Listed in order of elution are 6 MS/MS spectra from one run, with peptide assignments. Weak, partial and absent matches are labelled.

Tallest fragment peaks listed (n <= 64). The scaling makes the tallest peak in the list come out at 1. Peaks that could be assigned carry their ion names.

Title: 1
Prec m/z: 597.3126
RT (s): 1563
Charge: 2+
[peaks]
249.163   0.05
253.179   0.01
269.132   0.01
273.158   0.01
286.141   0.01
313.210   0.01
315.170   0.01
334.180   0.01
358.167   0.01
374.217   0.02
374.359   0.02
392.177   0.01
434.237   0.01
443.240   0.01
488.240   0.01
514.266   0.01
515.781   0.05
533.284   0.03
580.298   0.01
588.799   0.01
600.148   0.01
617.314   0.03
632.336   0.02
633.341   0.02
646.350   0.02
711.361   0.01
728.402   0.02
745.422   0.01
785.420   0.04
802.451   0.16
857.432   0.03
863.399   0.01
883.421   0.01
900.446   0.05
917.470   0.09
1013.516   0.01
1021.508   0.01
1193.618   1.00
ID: none found

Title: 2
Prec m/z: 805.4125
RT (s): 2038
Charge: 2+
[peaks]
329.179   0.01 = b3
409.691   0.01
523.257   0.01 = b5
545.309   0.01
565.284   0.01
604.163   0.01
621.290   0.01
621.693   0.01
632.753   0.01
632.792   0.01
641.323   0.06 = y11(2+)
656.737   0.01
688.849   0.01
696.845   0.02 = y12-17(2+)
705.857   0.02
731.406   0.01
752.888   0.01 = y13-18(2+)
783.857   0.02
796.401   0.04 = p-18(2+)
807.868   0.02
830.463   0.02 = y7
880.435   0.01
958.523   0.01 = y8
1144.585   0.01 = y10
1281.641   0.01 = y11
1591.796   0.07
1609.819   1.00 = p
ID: SLQHGEQVNEILSR (prob. 90%)
Modified residues: none | Precursor mass error: -7.2 ppm | Organism: Bos taurus

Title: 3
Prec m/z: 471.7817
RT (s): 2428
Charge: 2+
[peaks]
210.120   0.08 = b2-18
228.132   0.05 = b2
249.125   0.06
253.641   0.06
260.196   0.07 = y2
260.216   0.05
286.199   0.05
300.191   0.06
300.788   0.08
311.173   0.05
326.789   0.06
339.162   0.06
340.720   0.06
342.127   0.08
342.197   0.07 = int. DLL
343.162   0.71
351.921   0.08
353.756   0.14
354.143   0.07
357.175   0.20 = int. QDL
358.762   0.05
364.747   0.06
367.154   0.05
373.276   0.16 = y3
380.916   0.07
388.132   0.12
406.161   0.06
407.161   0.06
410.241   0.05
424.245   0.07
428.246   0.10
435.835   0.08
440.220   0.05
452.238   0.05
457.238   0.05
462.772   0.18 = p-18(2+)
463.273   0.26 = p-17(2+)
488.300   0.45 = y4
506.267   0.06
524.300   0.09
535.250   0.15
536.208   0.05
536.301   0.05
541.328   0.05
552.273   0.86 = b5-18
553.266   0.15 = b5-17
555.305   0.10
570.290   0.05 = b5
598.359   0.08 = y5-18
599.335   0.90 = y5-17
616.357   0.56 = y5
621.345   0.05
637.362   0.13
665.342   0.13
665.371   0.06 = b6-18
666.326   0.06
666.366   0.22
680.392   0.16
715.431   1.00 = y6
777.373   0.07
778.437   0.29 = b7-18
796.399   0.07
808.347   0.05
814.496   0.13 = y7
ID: QVVQDLLK (prob. 99%)
Modified residues: none | Precursor mass error: -6.1 ppm | Organism: Bos taurus

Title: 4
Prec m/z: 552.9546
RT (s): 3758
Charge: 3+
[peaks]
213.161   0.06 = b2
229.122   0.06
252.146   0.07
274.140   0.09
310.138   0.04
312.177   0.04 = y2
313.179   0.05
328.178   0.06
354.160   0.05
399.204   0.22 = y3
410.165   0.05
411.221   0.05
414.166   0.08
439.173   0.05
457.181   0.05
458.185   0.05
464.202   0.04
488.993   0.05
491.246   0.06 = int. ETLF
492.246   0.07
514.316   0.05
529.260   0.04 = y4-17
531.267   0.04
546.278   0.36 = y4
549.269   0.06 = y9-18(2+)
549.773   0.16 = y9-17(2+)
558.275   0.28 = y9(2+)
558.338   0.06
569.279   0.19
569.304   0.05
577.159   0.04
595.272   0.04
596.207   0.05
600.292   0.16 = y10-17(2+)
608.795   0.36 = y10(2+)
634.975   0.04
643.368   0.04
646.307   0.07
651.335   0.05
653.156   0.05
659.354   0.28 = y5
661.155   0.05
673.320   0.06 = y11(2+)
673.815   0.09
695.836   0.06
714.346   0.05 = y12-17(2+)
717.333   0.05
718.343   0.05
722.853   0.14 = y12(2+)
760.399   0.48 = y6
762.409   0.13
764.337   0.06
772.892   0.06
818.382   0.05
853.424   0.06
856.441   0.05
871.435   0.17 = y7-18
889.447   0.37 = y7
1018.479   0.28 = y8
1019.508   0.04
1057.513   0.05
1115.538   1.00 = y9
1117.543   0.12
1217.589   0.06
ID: LVVETPEETLFSHR (prob. 99%)
Modified residues: none | Precursor mass error: -6.0 ppm | Organism: Bos taurus

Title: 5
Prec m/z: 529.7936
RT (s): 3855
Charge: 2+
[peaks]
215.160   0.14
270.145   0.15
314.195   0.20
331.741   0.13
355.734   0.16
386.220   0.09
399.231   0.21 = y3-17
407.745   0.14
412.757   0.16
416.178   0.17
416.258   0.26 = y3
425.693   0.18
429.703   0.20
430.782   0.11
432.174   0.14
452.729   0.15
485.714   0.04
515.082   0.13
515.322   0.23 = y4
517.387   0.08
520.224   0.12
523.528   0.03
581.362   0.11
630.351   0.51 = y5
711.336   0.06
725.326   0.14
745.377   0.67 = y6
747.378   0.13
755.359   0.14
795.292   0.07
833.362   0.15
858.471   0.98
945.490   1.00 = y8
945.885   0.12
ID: LSLDDVLQR (prob. 99%)
Modified residues: none | Precursor mass error: -3.9 ppm | Organism: Bos taurus

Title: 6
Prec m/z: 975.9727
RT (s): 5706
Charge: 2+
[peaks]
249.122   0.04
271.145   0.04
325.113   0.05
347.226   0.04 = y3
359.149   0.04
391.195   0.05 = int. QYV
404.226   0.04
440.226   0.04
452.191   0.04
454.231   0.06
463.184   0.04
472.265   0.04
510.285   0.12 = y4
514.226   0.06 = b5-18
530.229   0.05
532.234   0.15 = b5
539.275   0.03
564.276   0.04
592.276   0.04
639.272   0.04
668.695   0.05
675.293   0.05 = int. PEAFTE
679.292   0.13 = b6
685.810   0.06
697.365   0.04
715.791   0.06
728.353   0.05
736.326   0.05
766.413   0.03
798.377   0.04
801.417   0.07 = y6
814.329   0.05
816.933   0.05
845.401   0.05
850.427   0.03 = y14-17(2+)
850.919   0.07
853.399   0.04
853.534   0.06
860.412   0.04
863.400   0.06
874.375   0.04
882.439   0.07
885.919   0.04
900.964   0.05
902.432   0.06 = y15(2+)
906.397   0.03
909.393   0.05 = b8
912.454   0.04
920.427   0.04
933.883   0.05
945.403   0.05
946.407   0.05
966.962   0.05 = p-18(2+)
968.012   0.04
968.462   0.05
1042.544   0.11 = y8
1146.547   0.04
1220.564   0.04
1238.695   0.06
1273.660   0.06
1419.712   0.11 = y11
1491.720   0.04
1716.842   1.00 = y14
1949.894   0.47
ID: FSPEAFTEQLYQYVTK (prob. 90%)
Modified residues: none | Precursor mass error: -5.2 ppm | Organism: Bos taurus

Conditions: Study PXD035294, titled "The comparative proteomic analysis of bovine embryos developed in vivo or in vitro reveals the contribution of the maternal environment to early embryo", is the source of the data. Sample species: Bos taurus. Experimental condition: material: pool of 4 embryos; time: 4-6 cell stage. Digestion of the proteins employed trypsin. MS/MS acquired on timsTOF.